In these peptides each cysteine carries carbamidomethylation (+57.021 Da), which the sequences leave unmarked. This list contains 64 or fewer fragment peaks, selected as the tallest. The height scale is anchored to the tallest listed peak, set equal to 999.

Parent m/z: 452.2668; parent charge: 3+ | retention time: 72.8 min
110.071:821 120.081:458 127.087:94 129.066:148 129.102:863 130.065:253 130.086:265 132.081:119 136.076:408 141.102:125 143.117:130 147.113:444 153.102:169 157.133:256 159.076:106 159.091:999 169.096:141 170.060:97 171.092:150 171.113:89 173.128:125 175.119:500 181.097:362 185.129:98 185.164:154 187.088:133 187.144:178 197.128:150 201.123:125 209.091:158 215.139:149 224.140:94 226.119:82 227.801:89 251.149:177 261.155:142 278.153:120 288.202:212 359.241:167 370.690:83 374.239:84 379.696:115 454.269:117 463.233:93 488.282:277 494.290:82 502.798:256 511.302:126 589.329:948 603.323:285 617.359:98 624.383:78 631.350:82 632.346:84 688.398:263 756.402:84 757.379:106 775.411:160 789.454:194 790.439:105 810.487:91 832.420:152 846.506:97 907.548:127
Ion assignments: 110.071 -> imm(H), 129.102 -> y1-H2O, 130.086 -> y1-NH3, 143.117 -> a2, 147.113 -> y1, 153.102 -> b2-H2O, 171.113 -> b2, 261.155 -> y2, 374.239 -> y3, 454.269 -> y8(2+), 494.290 -> y9-NH3(2+), 502.798 -> y9(2+), 511.302 -> y4, 624.383 -> y5, 632.346 -> b7, 810.487 -> y7, 907.548 -> y8
Possible peptides:
* VAT[Dehydrated]PPPSVLHLNK | highly likely
Modified residues: dehydration on T3
Chemical formula: C63H103N17O16
Mass error: +1.3 ppm
Explained intensity: 29%
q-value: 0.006
Species: Mus musculus
Measured neutral mass: 1353.779 Da
Residues the ladder does not order: V1-A2, T3-P4

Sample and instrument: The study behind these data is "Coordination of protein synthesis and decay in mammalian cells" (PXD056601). The sample analysed here came from Mus musculus. Digestion of the proteins employed trypsin. Measured on Orbitrap Exploris 480 (HCD).